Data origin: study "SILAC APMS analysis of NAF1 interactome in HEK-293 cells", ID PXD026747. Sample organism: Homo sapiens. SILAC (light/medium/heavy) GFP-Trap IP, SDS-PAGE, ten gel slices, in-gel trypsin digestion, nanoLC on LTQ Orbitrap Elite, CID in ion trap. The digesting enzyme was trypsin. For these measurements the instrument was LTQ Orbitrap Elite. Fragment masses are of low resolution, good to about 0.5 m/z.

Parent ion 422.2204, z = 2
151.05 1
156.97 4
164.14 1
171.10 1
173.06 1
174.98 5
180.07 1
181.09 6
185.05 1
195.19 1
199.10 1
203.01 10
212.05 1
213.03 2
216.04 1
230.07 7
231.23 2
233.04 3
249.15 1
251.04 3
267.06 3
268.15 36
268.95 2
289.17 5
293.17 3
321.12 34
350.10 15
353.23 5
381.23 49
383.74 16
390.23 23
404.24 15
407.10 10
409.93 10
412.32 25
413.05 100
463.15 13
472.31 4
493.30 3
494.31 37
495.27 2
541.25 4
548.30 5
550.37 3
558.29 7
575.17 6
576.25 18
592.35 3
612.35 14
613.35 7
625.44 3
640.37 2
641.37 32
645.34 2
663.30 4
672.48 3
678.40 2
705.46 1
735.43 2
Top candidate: SDM[Oxidation]LLSR[Label:13C(6)]
Chance of being right: 99%
Other possibilities: -
PTMs: oxidation on M3 and a heavy SILAC label on R7
Error: -0.1 ppm
Cleavages seen: 5 of 6
Taxon: Homo sapiens
Precursor neutral mass: 842.426 Da
Order not fixed by the main ion series: S1-D2
Fragment ions:
ion	m/z
a2+	174.98
y1+	181.09
b2+	203.01
y2-NH3+	251.04
y2+	268.15
y5++	321.12
b3+	350.10
y3+	381.23
precursor-H2O++	413.05
b4+	463.15
y4+	494.31
y4+ isotope	495.27
a5+	548.30
b5-H2O+	558.29
b5+	576.25
y5+	641.37
b6-H2O+	645.34
b6+	663.30